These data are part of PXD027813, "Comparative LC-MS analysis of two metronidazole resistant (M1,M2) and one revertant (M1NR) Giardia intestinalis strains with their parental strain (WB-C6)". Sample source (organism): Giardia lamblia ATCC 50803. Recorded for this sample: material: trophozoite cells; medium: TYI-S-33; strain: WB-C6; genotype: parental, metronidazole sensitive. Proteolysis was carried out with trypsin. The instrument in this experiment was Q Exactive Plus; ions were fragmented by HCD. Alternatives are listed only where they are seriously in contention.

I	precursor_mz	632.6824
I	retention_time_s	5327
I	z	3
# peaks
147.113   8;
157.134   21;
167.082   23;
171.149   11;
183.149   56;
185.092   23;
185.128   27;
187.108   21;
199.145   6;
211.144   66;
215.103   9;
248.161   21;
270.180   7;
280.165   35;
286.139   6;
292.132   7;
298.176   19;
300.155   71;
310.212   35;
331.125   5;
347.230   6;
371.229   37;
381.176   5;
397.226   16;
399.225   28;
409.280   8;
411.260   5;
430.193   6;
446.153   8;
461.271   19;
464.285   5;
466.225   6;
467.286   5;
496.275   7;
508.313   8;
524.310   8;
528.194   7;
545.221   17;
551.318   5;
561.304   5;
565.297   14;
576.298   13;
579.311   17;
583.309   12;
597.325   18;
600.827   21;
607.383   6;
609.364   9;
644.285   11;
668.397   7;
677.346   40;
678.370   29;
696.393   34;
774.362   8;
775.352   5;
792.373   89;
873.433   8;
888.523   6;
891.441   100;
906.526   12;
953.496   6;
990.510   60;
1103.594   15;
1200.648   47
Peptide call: IADVPSIPLVVDTDNVTK (prob. 0.99)
Mods: none
Source protein: Large ribosomal subunit protein uL4 (GL50803_0017547, A8B7H8)
Protein positions: 134-151
Protein's organism: Giardia intestinalis
Residues the ladder does not order: I1-A2
Assigned peaks:
147.113 y1
157.134 a2
167.082 internal PS-H2O
171.149 internal VV-CO
183.149 internal IP-CO
185.092 internal PS
185.128 b2
187.108 internal DV-CO
199.145 internal VV
211.144 internal IP
215.103 internal DV
248.161 y2
280.165 internal PSI-H2O
286.139 internal ADV
298.176 internal PSI
300.155 b3
310.212 internal PLV
331.125 internal TDN
347.230 y3
371.229 a4
399.225 b4
409.280 internal PLVV
411.260 internal SIPL
430.193 internal TDNV
446.153 internal DTDN
461.271 y4
496.275 b5
508.313 internal PSIPL
524.310 internal PLVVD
565.297 b6-H2O
576.298 y5
583.309 b6
600.827 y11²⁺
607.383 internal PSIPLV
668.397 a7
677.346 y6
696.393 b7
774.362 y7-H2O
775.352 y7-NH3
792.373 y7
873.433 y8-H2O
888.523 b9-H2O
891.441 y8
906.526 b9
990.510 y9
1103.594 y10
1200.648 y11